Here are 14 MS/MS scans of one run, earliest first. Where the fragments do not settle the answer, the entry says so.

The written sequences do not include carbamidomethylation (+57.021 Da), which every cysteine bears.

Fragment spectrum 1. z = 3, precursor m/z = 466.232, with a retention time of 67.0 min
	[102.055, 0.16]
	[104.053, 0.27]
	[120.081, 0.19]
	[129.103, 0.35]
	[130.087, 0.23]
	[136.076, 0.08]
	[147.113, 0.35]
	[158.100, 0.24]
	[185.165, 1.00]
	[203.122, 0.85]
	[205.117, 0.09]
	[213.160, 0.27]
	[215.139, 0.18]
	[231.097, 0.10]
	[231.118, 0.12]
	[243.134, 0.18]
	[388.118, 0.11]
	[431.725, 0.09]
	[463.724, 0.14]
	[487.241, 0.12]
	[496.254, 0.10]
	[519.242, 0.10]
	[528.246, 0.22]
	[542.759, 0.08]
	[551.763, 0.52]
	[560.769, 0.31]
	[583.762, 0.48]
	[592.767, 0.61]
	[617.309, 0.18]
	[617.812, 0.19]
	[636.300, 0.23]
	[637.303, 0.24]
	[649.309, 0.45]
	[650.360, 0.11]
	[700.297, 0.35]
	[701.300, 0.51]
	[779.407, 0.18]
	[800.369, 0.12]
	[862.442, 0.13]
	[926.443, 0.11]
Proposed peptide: VLEEM(+15.99)EARFEK, secure
Theoretical neutral mass: 1395.6704 Da | Backbone bonds with an ion: 7 of 10 | Measured neutral mass: 1395.674 Da
Matched peaks: E immonium (102.055), M immonium (104.053), F immonium (120.081), y1-H2O (129.103), y1-NH3 (130.087), y1 (147.113), a2 (185.165), b2 (213.160), LE-CO internal (215.139), LE internal (243.134), y7-CH4SO^2 (431.725), y7^2 (463.724), y8-H2O^2 (519.242), y8^2 (528.246), y9-CH4SO^2 (560.769), y9-H2O^2 (583.762), y9^2 (592.767), y10-CH4SO^2 (617.309), y10-CH4SO^2 iso1 (617.812), y10^2 (649.309), y5 (650.360), y6 (779.407), y7-CH4SO (862.442), y7 (926.443)

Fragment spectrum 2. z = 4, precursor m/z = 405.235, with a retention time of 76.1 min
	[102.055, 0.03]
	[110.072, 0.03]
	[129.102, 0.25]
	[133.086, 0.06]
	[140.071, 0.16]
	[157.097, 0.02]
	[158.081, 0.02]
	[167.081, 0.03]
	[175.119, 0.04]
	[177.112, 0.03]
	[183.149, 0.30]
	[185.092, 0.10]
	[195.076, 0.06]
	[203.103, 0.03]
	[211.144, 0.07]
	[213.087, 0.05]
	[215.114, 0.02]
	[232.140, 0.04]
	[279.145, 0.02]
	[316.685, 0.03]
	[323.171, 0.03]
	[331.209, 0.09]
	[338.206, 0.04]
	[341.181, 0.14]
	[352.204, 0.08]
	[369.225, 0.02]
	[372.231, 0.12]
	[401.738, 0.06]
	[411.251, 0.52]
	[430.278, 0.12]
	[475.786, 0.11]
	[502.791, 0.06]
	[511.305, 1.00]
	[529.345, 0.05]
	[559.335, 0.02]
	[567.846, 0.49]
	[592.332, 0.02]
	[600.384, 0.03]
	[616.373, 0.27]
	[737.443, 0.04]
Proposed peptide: ETGVPIAGRHAVVVGR, secure
Theoretical neutral mass: 1616.9111 Da | Backbone bonds with an ion: 11 of 15 | Protein's organism: Homo sapiens | Measured neutral mass: 1616.911 Da
Matched peaks: a1 (102.055), H immonium (110.072), GV-CO internal (129.102), GV internal (157.097), y1 (175.119), PI-CO internal (183.149), a2 (203.103), PI internal (211.144), b2-H2O (213.087), y2-NH3 (215.114), y2 (232.140), y3 (331.209), y7^2 (369.225), y12^3 (411.251), y4 (430.278), y9^2 (475.786), y10-NH3^2 (502.791), y10^2 (511.305), y5 (529.345), y11-NH3^2 (559.335), y11^2 (567.846), y6 (600.384), y12^2 (616.373), y7 (737.443)

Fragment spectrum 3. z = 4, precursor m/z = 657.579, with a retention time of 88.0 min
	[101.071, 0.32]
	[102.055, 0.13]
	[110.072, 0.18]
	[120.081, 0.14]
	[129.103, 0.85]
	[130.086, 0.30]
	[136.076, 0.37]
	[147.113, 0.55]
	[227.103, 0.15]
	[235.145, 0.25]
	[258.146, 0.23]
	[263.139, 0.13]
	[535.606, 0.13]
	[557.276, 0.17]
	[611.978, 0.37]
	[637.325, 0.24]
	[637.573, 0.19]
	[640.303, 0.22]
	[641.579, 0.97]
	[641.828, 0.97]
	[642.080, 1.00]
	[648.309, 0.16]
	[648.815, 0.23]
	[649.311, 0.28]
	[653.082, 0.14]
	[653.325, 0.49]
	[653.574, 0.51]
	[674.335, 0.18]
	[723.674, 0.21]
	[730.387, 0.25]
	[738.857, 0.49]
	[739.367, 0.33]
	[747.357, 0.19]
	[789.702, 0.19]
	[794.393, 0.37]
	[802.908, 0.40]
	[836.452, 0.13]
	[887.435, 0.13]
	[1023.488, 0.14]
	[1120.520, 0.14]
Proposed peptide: VM(+15.99)RIYDTQKEMDREASQAALQK, probable
Theoretical neutral mass: 2626.2843 Da | Backbone bonds with an ion: 7 of 21 | Protein's organism: Homo sapiens | Measured neutral mass: 2626.287 Da
Matched peaks: Q immonium (101.071), E immonium (102.055), y1-H2O (129.103), y1-NH3 (130.086), Y immonium (136.076), y1 (147.113), y2-NH3 (258.146), y14^3 (535.606), y16^3 (611.978), precursor-CH4SO^4 (641.579), precursor-CH4SO^4 iso1 (641.828), precursor-CH4SO^4 iso2 (642.080), precursor-H2O^4 (653.082), precursor-NH3^4 (653.325), precursor-NH3^4 iso1 (653.574), y12^2 (674.335), b18^3 (723.674), b6-CH4SO (730.387), y13^2 (738.857), b19^3 (747.357), b6 (794.393), y14^2 (802.908), b8 (1023.488), b19^2 (1120.520)

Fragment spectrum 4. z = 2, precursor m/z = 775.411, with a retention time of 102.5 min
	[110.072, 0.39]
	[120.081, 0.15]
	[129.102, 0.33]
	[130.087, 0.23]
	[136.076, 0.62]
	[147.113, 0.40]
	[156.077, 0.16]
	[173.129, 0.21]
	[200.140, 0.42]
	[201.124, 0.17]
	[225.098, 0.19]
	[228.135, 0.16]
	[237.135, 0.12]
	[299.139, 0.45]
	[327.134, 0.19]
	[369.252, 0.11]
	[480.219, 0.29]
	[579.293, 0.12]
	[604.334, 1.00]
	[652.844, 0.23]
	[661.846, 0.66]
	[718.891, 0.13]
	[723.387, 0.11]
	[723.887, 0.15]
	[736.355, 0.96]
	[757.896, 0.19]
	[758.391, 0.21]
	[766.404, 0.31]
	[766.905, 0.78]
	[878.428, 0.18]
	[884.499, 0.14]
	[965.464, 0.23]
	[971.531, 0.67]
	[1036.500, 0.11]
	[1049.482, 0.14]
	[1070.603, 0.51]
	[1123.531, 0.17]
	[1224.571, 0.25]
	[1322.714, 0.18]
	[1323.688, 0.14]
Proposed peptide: NLN(+0.98)HVSYGRLTFK, secure
Theoretical neutral mass: 1548.8049 Da | Backbone bonds with an ion: 6 of 12 | Measured neutral mass: 1548.807 Da
Matched peaks: H immonium (110.072), F immonium (120.081), y1-H2O (129.102), y1-NH3 (130.087), Y immonium (136.076), y1 (147.113), a2 (200.140), b2 (228.135), HV internal (237.135), b4 (480.219), b5 (579.293), y10^2 (604.334), y11-H2O^2 (652.844), y11^2 (661.846), precursor-H2O^2 (766.404), precursor-NH3^2 (766.905), y7 (884.499), y8 (971.531), y9 (1070.603)

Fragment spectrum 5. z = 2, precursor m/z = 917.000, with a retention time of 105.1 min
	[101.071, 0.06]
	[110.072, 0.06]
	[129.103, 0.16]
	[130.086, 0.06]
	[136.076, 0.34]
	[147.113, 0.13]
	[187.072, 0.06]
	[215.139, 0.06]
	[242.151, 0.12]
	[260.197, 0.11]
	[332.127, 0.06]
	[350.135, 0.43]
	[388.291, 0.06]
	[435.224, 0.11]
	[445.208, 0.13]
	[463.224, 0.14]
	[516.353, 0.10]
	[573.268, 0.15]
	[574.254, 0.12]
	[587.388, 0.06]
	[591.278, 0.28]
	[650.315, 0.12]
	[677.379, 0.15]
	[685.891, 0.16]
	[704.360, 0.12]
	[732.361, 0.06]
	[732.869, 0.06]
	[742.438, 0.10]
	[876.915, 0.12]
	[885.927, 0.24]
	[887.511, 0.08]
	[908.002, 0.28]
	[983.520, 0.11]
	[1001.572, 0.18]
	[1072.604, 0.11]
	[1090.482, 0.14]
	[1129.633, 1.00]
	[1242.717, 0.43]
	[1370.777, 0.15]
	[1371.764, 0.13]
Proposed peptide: EGYLQIGANTQAAQKLK, secure
Theoretical neutral mass: 1831.9792 Da | Backbone bonds with an ion: 12 of 16 | Protein's organism: Homo sapiens | Measured neutral mass: 1831.985 Da
Matched peaks: Q immonium (101.071), y1-H2O (129.103), y1-NH3 (130.086), Y immonium (136.076), y1 (147.113), b2 (187.072), LQ internal (242.151), y2 (260.197), b3-H2O (332.127), b3 (350.135), y3 (388.291), a4 (435.224), b4-H2O (445.208), b4 (463.224), y4 (516.353), b5-H2O (573.268), b5-NH3 (574.254), y5 (587.388), b5 (591.278), y13-NH3^2 (677.379), y13^2 (685.891), b6 (704.360), y14^2 (742.438), y9 (1001.572), y10 (1072.604), y11 (1129.633), y12 (1242.717), y13 (1370.777)

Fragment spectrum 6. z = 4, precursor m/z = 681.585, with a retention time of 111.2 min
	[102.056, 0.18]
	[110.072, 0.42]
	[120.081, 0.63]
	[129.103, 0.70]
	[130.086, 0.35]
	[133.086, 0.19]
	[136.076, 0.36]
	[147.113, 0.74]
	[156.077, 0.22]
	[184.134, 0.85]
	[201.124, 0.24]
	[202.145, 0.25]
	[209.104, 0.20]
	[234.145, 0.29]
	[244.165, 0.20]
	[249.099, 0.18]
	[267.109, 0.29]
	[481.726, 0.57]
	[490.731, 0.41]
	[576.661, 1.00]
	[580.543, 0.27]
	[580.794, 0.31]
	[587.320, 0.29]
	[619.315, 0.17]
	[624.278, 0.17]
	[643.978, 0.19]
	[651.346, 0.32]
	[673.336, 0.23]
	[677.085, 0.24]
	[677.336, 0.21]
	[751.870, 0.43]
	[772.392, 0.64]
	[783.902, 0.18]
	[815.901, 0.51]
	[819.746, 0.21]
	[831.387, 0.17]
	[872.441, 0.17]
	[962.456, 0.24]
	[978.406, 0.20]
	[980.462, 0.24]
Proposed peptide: EHSRQINDIQLSRDMTM(+15.99)FVTASK, uncertain; or EHSRQINDIQLSRDM(+15.99)TMFVTASK, outside chance
Protein's organism: Homo sapiens | Measured neutral mass: 2722.311 Da
Matched peaks (first sequence): a1 (102.056), H immonium (110.072), F immonium (120.081), y1-H2O (129.103), y1-NH3 (130.086), y1 (147.113), LS internal (201.124), y2 (234.145), b2-H2O (249.099), b2 (267.109), b8-H2O^2 (481.726), b8^2 (490.731), precursor-H2O^4 (677.085), precursor-NH3^4 (677.336), y13^2 (751.870), y14-CH4SO^2 (783.902), y14^2 (815.901), y21^3 (819.746), y15^2 (872.441), b8 (980.462)

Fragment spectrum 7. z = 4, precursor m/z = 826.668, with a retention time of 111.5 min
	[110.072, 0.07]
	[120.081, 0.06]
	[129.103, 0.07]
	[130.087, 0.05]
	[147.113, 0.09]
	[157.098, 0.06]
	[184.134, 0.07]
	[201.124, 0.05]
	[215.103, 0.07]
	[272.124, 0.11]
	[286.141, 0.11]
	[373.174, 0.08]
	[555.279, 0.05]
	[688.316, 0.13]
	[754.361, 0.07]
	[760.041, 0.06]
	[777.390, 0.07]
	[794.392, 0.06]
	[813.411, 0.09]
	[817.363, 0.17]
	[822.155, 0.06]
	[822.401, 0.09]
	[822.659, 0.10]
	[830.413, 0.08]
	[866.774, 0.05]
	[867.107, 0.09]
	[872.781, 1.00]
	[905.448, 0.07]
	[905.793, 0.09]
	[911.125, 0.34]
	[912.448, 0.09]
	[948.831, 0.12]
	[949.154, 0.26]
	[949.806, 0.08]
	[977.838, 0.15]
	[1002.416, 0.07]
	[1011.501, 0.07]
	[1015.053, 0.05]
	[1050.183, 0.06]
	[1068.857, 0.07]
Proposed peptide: VGDTSLDPNDFDFTVTGRGSPSRREQKPPK, probable
Theoretical neutral mass: 3302.6280 Da | Backbone bonds with an ion: 8 of 29 | Protein's organism: Homo sapiens | Measured neutral mass: 3302.643 Da
Matched peaks: F immonium (120.081), a2 (129.103), y1-NH3 (130.087), y1 (147.113), b2 (157.098), SL internal (201.124), b3 (272.124), b4 (373.174), b6-H2O (555.279), b7 (688.316), precursor-H2O^4 (822.155), precursor-NH3^4 (822.401), precursor-NH3^4 iso1 (822.659), y23^3 (872.781), y24^3 (911.125), y25^3 (948.831), y26^3 (977.838), y27^3 (1011.501), y29^3 (1068.857)

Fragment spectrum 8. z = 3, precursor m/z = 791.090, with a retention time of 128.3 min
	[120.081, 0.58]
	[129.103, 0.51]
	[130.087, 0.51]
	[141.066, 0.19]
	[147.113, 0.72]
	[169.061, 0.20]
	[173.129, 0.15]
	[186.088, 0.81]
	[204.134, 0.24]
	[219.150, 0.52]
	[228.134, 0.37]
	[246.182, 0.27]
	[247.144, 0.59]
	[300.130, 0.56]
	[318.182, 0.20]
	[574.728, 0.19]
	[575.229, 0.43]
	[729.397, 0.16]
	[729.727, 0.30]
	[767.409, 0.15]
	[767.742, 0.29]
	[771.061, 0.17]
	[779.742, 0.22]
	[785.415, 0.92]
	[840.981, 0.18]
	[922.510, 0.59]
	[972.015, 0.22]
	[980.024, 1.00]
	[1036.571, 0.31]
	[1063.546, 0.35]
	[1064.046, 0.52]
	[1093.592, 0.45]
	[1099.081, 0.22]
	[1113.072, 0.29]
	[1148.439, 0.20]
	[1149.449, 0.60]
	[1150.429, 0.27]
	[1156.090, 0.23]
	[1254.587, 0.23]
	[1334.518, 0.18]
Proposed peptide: ANNIDYTVHSVRRALENTAVK, probable
Theoretical neutral mass: 2370.2404 Da | Backbone bonds with an ion: 8 of 20 | Protein's organism: Homo sapiens | Measured neutral mass: 2370.248 Da
Matched peaks: y1-H2O (129.103), y1-NH3 (130.087), y1 (147.113), b2-NH3 (169.061), b2 (186.088), NI internal (228.134), y2 (246.182), b3 (300.130), y19^3 (729.397), y19^3 iso1 (729.727), y20^3 (767.409), y20^3 iso1 (767.742), precursor-NH3^3 (785.415), y15^2 (840.981), y16^2 (922.510), y17^2 (980.024), y18^2 (1036.571), b19^2 (1063.546), b19^2 iso1 (1064.046), y19^2 (1093.592), b20^2 (1113.072)

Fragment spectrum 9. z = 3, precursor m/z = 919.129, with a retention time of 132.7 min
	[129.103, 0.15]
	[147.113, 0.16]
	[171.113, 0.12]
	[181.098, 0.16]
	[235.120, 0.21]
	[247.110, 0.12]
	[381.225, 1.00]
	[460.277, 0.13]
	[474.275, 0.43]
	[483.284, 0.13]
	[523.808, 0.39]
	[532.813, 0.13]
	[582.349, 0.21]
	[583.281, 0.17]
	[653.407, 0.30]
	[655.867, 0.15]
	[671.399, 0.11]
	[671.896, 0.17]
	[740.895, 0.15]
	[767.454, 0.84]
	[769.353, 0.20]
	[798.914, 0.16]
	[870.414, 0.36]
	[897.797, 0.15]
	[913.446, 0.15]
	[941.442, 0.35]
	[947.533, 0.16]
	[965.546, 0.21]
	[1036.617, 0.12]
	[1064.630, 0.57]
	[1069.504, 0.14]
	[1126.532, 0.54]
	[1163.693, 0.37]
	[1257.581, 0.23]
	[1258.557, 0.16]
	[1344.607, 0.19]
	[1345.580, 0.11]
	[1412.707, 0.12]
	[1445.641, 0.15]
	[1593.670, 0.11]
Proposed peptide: IRVNAVNPTVVM(+15.99)TSMGQATWSDPHK, secure
Theoretical neutral mass: 2754.3582 Da | Backbone bonds with an ion: 16 of 24 | Protein's organism: Homo sapiens | Measured neutral mass: 2754.365 Da
Matched peaks: y1-H2O (129.103), y1 (147.113), AV internal (171.113), PH internal (235.120), VM(+15.99) internal (247.110), y3 (381.225), b9-H2O^2 (474.275), b9^2 (483.284), b10-H2O^2 (523.808), b10^2 (532.813), b11^2 (582.349), y5 (583.281), b6 (653.407), b12^2 (655.867), b14-H2O^2 (740.895), b7 (767.454), y6 (769.353), y7 (870.414), precursor-CH4SO^3 (897.797), precursor-NH3^3 (913.446), y8 (941.442), b9-H2O (947.533), b9 (965.546), b10 (1064.630), y9 (1069.504), y10 (1126.532), b11 (1163.693), y11 (1257.581), y12 (1344.607), y13 (1445.641)

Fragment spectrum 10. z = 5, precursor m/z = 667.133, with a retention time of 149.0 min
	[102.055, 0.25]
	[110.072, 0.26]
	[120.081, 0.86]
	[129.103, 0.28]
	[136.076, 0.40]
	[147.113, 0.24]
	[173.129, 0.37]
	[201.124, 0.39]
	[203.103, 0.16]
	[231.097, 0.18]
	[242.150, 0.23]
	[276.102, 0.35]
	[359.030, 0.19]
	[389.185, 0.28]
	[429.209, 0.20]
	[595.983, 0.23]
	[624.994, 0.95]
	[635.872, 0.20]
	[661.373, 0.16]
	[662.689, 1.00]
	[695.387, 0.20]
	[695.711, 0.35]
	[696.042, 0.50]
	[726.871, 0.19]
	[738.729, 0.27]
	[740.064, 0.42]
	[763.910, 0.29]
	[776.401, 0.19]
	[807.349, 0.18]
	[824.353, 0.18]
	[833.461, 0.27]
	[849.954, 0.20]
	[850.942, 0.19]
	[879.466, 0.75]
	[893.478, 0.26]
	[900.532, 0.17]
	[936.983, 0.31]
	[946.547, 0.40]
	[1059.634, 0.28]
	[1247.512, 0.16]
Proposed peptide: VGGTNPN(+0.98)GGSFEEVLSSTAHASAQSLAGGSRRTK, probable
Theoretical neutral mass: 3330.6189 Da | Backbone bonds with an ion: 10 of 33 | Protein's organism: Homo sapiens | Measured neutral mass: 3330.629 Da
Matched peaks: E immonium (102.055), H immonium (110.072), F immonium (120.081), a2 (129.103), y1 (147.113), LS-CO internal (173.129), LS internal (201.124), LAG internal (242.150), b5 (429.209), y18^3 (595.983), y19^3 (624.994), y20^3 (662.689), y14^2 (695.387), y21^3 (695.711), y21^3 iso1 (696.042), y22^3 (738.729), y15^2 (763.910), b10-H2O (824.353), y17^2 (849.954), y18^2 (893.478), y19^2 (936.983), b13 (1247.512)

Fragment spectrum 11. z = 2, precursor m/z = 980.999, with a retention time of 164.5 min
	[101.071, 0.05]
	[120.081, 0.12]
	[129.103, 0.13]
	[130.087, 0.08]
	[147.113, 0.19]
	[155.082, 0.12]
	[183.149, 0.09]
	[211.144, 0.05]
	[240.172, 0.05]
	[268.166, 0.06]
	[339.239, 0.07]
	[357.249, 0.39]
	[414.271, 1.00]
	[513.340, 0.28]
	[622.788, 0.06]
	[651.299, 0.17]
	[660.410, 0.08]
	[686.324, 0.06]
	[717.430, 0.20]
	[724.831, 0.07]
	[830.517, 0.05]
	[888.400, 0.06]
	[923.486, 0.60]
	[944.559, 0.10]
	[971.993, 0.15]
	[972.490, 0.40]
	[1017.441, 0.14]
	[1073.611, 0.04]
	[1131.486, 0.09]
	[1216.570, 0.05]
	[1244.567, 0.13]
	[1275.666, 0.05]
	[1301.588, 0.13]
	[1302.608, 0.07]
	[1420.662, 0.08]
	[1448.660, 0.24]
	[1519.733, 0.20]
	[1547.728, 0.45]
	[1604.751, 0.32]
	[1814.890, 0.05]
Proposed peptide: DSQAQRMAENLGFVGPLK, secure
Theoretical neutral mass: 1959.9836 Da | Backbone bonds with an ion: 11 of 17 | Protein's organism: Homo sapiens | Measured neutral mass: 1959.983 Da
Matched peaks: Q immonium (101.071), F immonium (120.081), y1-H2O (129.103), y1-NH3 (130.087), y1 (147.113), GP internal (155.082), PL-CO internal (183.149), PL internal (211.144), GPL internal (268.166), y3-H2O (339.239), y3 (357.249), y4 (414.271), y5 (513.340), b11^2 (622.788), b12^2 (651.299), y6 (660.410), b6 (686.324), y7 (717.430), b13^2 (724.831), y8 (830.517), b8 (888.400), y17^2 (923.486), y9 (944.559), precursor-H2O^2 (971.993), precursor-NH3^2 (972.490), b9 (1017.441), b10 (1131.486), a11 (1216.570), b11 (1244.567), y12 (1275.666), b12 (1301.588), a13 (1420.662), b13 (1448.660), a14 (1519.733), b14 (1547.728), b15 (1604.751), b17 (1814.890)

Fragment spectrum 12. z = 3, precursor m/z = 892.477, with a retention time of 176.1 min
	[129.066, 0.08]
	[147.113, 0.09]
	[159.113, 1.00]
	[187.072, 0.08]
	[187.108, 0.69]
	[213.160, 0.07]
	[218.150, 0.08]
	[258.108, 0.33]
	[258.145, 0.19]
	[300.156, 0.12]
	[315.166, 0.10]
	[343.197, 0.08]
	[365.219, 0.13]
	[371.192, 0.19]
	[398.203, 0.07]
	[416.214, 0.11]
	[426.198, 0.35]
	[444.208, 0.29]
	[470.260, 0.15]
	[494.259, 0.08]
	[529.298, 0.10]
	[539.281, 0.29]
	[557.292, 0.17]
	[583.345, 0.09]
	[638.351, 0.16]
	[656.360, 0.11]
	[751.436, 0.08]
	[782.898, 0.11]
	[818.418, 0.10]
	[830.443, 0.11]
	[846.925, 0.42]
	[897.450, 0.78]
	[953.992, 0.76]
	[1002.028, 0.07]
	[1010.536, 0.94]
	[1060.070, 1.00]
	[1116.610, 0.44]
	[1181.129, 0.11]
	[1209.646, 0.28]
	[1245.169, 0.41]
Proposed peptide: SVAGEIVLITGAGHGIGRQTTYEFAK, secure
Theoretical neutral mass: 2674.4079 Da | Backbone bonds with an ion: 15 of 25 | Protein's organism: Homo sapiens | Measured neutral mass: 2674.409 Da
Matched peaks: AG internal (129.066), y1 (147.113), a2 (159.113), GE internal (187.072), b2 (187.108), IV internal (213.160), y2 (218.150), AGE internal (258.108), b3 (258.145), GEI internal (300.156), b4 (315.166), ITGA internal (343.197), y3 (365.219), AGEI internal (371.192), a5 (416.214), b5-H2O (426.198), b5 (444.208), y4 (494.259), a6 (529.298), b6-H2O (539.281), b6 (557.292), b7-H2O (638.351), b7 (656.360), b8-H2O (751.436), y14^2 (782.898), y15^2 (818.418), y24^3 (830.443), y16^2 (846.925), y17^2 (897.450), y18^2 (953.992), y19-NH3^2 (1002.028), y19^2 (1010.536), y20^2 (1060.070), y21^2 (1116.610), y22^2 (1181.129), y23^2 (1209.646), y24^2 (1245.169)

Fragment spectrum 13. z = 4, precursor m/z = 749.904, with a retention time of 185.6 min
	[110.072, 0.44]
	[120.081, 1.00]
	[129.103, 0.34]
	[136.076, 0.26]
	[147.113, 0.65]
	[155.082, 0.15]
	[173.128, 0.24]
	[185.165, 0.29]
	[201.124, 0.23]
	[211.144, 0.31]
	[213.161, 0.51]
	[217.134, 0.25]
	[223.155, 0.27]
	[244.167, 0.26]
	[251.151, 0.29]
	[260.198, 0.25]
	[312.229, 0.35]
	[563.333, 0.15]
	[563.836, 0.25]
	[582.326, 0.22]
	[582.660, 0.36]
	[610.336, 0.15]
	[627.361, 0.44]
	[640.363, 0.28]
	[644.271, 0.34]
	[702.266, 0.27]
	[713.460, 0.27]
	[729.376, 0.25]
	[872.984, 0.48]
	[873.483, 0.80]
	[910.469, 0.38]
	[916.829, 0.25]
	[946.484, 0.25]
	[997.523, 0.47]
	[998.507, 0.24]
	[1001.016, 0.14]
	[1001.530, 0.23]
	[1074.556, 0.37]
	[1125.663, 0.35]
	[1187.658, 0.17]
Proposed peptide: TQRQLPADSPGTPFLDFPVTDSPRILK, probable
Theoretical neutral mass: 2995.5767 Da | Backbone bonds with an ion: 8 of 26 | Protein's organism: Homo sapiens | Measured neutral mass: 2995.587 Da
Matched peaks: F immonium (120.081), y1-H2O (129.103), y1 (147.113), y2 (260.198), y10^2 (563.333), y15^3 (582.326), y15^3 iso1 (582.660), b5-NH3 (610.336), b5 (627.361), y6 (713.460), y15^2 (872.984), y15^2 iso1 (873.483), b8 (910.469), b9 (997.523), y10 (1125.663)

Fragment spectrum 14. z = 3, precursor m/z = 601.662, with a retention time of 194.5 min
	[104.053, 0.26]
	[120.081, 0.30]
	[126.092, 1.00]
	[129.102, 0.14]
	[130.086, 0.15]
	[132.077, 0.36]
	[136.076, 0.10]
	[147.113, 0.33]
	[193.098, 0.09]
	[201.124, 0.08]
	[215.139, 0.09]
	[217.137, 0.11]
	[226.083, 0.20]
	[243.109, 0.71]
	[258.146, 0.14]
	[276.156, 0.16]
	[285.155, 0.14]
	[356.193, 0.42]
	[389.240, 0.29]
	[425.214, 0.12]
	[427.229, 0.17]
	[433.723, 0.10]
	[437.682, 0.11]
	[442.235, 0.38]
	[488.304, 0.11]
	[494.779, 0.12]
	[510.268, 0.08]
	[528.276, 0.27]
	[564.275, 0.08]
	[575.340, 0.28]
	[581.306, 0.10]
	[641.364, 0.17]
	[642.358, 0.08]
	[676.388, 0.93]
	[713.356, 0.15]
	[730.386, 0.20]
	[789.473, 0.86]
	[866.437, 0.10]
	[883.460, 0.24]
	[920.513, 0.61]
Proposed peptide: NQLATANK(+42.01)MITSVLEK, secure
Theoretical neutral mass: 1801.9608 Da | Backbone bonds with an ion: 13 of 15 | Protein's organism: Homo sapiens | Measured neutral mass: 1801.964 Da
Matched peaks: M immonium (104.053), K(ac)-NH3 immonium (126.092), y1-H2O (129.102), y1-NH3 (130.086), y1 (147.113), IT internal (215.139), b2-NH3 (226.083), b2 (243.109), y2-H2O (258.146), y2 (276.156), NK(+42.01) internal (285.155), b3 (356.193), y3 (389.240), b4 (427.229), b8-NH3^2 (433.723), b8^2 (442.235), y4 (488.304), b5-H2O (510.268), b5 (528.276), y5 (575.340), b6-H2O (581.306), y6 (676.388), b7 (713.356), y7 (789.473), b8-NH3 (866.437), b8 (883.460), y8 (920.513)

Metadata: Species sampled: Homo sapiens. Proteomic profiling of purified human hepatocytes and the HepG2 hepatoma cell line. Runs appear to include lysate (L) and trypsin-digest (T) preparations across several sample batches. The sample: method: Q Exactive, LC-MS/MS. Digested with trypsin. Fragmented by HCD.